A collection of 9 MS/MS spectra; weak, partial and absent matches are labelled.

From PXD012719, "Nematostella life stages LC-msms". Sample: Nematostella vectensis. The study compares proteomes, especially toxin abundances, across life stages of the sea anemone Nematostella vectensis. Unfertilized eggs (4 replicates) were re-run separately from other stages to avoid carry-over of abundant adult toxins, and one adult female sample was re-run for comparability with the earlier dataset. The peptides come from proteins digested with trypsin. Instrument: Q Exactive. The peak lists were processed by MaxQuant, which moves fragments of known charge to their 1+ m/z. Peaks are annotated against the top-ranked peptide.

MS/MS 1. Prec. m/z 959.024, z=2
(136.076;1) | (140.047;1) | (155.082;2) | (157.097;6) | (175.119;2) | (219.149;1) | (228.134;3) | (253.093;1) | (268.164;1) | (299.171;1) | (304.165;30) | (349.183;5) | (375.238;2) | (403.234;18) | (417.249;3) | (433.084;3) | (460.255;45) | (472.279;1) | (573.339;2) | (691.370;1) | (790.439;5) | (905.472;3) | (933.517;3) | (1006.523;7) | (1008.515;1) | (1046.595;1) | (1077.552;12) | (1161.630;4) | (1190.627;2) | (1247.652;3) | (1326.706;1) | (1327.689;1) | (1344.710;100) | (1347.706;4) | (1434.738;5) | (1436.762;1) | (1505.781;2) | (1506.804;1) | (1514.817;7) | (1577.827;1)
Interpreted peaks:
- y1, 175.119
- y3, 349.183
- y6, 691.370
- y7, 790.439
- y8, 905.472
- y9, 1006.523
- y10, 1077.552
- y11, 1190.627
- y12, 1247.652
- y13, 1344.710
- y15, 1514.817
- b1, 157.097
- b2, 304.165
- b3, 403.234
- b4, 460.255
- b5, 573.339
- y13-18, 1326.706
- y13-17, 1327.689
- a3, 375.238
- internal-PG, 155.082
- internal-VQ, 228.134
- internal-GLP, 268.164
- internal-FVGL, 417.249
Ranking:
- (+43.01)-LFVGLPGLATDVQTISSR (prob. 0.90)
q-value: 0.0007
Measured neutral mass: 1916.033 Da

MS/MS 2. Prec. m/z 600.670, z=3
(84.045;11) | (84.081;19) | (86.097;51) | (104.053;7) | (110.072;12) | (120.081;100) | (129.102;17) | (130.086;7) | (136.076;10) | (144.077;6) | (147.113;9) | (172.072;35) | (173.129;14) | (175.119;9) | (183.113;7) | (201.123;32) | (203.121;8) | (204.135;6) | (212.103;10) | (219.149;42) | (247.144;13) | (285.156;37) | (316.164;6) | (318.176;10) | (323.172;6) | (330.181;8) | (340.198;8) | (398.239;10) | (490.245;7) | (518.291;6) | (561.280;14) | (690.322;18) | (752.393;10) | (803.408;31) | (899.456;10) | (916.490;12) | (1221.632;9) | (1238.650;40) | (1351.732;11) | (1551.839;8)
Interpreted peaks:
- y1, 147.113
- y2, 204.135
- y3, 318.176
- y5, 518.291
- y7, 752.393
- y8, 899.456
- y11, 1238.650
- y12, 1351.732
- y14, 1551.839
- b2, 247.144
- y1-18, 129.102
- y1-17, 130.086
- y11-17, 1221.632
- b3-18, 316.164
- a2, 219.149
- internal-NG-28, 144.077
- internal-NG, 172.072
- internal-SL-28, 173.129
- internal-SL-18, 183.113
- internal-SL, 201.123
- internal-PN, 212.103
- internal-ING, 285.156
- internal-PNK, 340.198
- imm. K-17, 84.081
- imm. L/I, 86.097
- imm. F, 120.081
Ranking:
- VFSLLPNKFSFSINGK via the M+2 peak (prob. 0.99)
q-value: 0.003
Measured neutral mass: 1798.988 Da (M+2 peak)

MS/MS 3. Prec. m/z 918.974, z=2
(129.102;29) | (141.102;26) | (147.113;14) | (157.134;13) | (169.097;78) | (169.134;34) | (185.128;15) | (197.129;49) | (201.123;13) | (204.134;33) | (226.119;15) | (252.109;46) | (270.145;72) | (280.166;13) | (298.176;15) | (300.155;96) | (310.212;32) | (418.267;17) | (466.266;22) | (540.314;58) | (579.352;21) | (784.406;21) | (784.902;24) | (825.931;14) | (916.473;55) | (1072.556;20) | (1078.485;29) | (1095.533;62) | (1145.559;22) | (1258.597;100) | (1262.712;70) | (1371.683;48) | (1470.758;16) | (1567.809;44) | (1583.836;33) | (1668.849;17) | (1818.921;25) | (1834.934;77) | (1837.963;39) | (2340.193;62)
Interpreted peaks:
- y1, 147.113
- y2, 204.134
- y4, 418.267
- y10, 1095.533
- y11, 1258.597
- y12, 1371.683
- y13, 1470.758
- y14, 1567.809
- y14^2+, 784.406
- y15, 1668.849
- b2, 169.097
- b3, 270.145
- b5, 466.266
- b6, 579.352
- y1-18, 129.102
- y15-18^2+, 825.931
- a2, 141.102
- internal-PV-28, 169.134
- internal-PV, 197.129
- internal-TPV-18, 280.166
- internal-TPV, 298.176
- internal-PVI, 310.212
- y14^2+ isotope, 784.902
Ranking:
- PATPVIYGNEETFTIGK (prob. 0.99)
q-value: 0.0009
Measured neutral mass: 1835.933 Da

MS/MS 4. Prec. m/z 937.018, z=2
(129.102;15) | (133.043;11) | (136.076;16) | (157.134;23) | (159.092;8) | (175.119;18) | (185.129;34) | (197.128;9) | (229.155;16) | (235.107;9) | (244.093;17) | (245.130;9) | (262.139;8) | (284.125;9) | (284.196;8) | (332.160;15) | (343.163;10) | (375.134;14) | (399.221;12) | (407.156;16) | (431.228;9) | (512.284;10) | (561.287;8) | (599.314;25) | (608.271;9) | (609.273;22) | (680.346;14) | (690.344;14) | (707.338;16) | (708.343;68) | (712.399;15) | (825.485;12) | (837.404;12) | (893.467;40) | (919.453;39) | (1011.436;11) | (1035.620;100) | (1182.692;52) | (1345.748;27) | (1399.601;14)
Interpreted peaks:
- y2, 262.139
- y4, 512.284
- y5, 599.314
- y6, 712.399
- y7, 825.485
- y9, 1035.620
- y10, 1182.692
- y11, 1345.748
- b2, 185.129
- b3, 284.196
- b4, 399.221
- b6, 690.344
- b7, 837.404
- y1-18, 129.102
- a2, 157.134
- internal-DQ, 244.093
- internal-FP, 245.130
- internal-VDQ, 343.163
- internal-DQY, 407.156
- imm. Y, 136.076
Ranking:
- ALVDQYFPIIISHLDK via the M+1 peak (prob. 0.99)
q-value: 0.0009
Measured neutral mass: 1872.021 Da (M+1 peak)

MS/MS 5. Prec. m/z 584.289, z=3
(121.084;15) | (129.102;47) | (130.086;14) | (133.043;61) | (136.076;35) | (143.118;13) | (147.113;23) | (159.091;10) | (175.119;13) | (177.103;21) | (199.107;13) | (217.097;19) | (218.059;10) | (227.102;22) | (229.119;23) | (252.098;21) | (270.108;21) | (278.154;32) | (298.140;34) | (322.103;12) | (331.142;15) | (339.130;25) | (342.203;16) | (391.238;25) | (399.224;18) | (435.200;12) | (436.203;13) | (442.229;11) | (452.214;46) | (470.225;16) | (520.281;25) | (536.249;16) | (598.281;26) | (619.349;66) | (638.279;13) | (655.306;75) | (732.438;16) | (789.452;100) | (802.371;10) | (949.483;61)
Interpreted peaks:
- y1, 147.113
- y2, 278.154
- y3, 391.238
- y4, 520.281
- y5, 619.349
- y6, 732.438
- y7, 789.452
- y8, 949.483
- b2, 270.108
- b4, 470.225
- b5, 598.281
- b6, 655.306
- b7, 802.371
- y1-18, 129.102
- y1-17, 130.086
- b2-18, 252.098
- b3-18, 339.130
- b4-18, 452.214
- b6-17, 638.279
- a4, 442.229
- internal-C(+57.02)G, 218.059
- internal-VE, 229.119
- internal-C(+57.02)GI, 331.142
- internal-IVE, 342.203
- internal-GIVE, 399.224
- imm. C(cam), 133.043
Ranking:
- (+57.02)-DPSIQGFC(+57.02)GIVEIMK (prob. 0.65)
- D(+57.02)PSIQGFC(+57.02)GIVEIMK (prob. 0.10)
Measured neutral mass: 1749.845 Da

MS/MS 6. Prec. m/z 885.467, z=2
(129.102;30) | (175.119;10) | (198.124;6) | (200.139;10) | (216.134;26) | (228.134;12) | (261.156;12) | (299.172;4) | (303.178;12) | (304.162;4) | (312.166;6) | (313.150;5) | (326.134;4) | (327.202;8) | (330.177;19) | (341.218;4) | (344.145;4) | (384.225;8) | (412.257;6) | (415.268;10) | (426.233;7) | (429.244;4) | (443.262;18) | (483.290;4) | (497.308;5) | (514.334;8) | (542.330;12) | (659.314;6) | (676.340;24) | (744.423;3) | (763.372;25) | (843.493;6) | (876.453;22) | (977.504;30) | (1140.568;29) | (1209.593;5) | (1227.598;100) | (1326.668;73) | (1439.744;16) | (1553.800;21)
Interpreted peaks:
- y1, 175.119
- y2, 303.178
- y5, 676.340
- y6, 763.372
- y7, 876.453
- y8, 977.504
- y9, 1140.568
- y10, 1227.598
- y11, 1326.668
- y12, 1439.744
- y13, 1553.800
- b2, 216.134
- b3, 330.177
- b4, 443.262
- b5, 542.330
- y5-17, 659.314
- y10-18, 1209.593
- b2-18, 198.124
- b3-18, 312.166
- b3-17, 313.150
- b4-17, 426.233
- a4, 415.268
- a5, 514.334
- internal-NI-28, 200.139
- internal-NI, 228.134
- internal-NIV, 327.202
Ranking:
- SKNIVSYTLSPFEQR via the M+1 peak (prob. 0.99)
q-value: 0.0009
Measured neutral mass: 1768.919 Da (M+1 peak)

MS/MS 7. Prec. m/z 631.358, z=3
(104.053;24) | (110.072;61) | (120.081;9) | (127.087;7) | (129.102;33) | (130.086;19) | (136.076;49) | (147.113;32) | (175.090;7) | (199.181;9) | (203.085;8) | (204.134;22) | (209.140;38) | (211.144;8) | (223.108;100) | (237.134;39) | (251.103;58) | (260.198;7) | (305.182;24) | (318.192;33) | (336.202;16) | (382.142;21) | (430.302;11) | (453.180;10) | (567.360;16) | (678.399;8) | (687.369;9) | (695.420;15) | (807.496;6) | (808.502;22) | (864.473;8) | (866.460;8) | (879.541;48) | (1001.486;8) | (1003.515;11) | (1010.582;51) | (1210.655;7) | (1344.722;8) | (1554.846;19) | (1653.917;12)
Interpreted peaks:
- y1, 147.113
- y2, 204.134
- y3, 305.182
- y8, 866.460
- y9, 1003.515
- y12, 1344.722
- y14, 1554.846
- y15, 1653.917
- b2, 237.134
- b3, 336.202
- b11, 1210.655
- b12^2+, 687.369
- y1-18, 129.102
- y1-17, 130.086
- b3-18, 318.192
- a2, 209.140
- internal-PI, 211.144
- imm. H, 110.072
- imm. Y, 136.076
Ranking:
- HVVPIILDHGEYLVTGK via the M+2 peak (prob. 0.99)
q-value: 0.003
Measured neutral mass: 1891.052 Da (M+2 peak)

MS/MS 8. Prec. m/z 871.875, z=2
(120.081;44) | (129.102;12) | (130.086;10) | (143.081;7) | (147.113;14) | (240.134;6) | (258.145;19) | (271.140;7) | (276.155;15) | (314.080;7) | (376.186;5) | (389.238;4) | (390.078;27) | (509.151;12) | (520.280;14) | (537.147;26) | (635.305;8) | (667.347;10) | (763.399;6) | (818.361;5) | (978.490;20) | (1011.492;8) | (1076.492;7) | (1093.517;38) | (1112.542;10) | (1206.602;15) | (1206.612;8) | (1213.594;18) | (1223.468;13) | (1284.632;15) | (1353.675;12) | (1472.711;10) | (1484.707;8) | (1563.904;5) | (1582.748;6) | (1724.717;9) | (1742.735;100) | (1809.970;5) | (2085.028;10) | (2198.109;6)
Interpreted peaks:
- y1, 147.113
- y2, 276.155
- y3, 389.238
- y4, 520.280
- y5, 635.305
- y6, 763.399
- y8, 978.490
- y9, 1093.517
- y10, 1206.602
- y11, 1353.675
- y12, 1484.707
- b3, 390.078
- b4, 537.147
- b10, 1223.468
- y1-18, 129.102
- y1-17, 130.086
- y2-18, 258.145
- y9-17, 1076.492
- a4, 509.151
- precursor, 1742.735
- internal-FLD, 376.186
- imm. F, 120.081
Ranking:
- C(+39.99)DMFLDNTKDMIEK (prob. 0.75)
Measured neutral mass: 1741.735 Da

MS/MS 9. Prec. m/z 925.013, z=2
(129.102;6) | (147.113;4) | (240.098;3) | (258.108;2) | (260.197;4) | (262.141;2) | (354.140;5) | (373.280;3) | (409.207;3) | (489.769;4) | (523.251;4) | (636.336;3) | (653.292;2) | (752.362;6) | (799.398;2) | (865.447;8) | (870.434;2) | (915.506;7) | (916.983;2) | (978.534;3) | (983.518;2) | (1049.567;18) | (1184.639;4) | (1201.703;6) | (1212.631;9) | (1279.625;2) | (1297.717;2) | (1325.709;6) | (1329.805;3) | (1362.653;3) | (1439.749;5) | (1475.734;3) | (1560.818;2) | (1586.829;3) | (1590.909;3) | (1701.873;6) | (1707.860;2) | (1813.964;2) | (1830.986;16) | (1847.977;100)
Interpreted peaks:
- y1, 147.113
- y2, 260.197
- y3, 373.280
- y10, 1201.703
- y11, 1329.805
- y13, 1590.909
- b2, 258.108
- b11, 1362.653
- b12, 1475.734
- y1-18, 129.102
- b2-18, 240.098
- b3-18, 354.140
- precursor-18^2+, 915.506
Ranking:
- EQNFKTEDLKEIILK via the M+1 peak (prob. 0.99)
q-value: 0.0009
Measured neutral mass: 1848.011 Da (M+1 peak)